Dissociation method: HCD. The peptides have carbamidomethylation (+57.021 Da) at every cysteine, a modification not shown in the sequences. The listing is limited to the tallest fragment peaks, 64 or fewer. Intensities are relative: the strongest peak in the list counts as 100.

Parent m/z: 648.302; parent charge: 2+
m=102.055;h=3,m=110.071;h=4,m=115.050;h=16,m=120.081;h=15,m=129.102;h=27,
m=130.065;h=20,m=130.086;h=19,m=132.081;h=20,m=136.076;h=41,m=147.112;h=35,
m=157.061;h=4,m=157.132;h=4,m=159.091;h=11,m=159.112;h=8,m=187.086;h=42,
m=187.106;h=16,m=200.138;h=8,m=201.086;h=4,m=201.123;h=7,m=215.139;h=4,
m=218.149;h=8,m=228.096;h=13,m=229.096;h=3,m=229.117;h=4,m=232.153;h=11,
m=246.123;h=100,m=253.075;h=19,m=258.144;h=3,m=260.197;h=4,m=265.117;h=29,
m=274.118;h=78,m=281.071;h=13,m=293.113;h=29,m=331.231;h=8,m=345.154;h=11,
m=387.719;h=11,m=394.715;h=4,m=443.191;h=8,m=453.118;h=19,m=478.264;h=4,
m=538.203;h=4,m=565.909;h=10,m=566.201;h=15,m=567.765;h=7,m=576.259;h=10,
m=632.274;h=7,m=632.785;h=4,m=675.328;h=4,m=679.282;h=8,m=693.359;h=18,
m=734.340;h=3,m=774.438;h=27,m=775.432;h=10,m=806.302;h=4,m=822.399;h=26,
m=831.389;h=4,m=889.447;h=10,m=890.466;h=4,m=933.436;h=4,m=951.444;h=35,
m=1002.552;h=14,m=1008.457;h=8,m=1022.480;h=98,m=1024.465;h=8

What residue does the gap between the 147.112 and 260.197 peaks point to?
The distance between the peaks is 113.085, which fits the residue mass of leucine or isoleucine (L/I), 113.084.

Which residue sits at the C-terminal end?
K, that is, lysine.

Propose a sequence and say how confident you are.
SWAEETNSMLK
Match probability: 99%

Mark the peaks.
* 102.055 = imm(E)
* 129.102 = y1-H2O
* 130.086 = y1-NH3
* 147.112 = y1
* 159.091 = imm(W)
* 201.086 = int(AE)
* 246.123 = a2
* 260.197 = y2
* 274.118 = b2
* 345.154 = b3
* 478.264 = y4
* 693.359 = y6
* 822.399 = y7
* 933.436 = y8-H2O
* 951.444 = y8
* 1022.480 = y9

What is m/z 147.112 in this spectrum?
m/z 147.112 is assigned as y1, that is, the last residue (K), charge 1+.

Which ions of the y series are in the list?
y1, y2, y4, y6, y7, y8 and y9.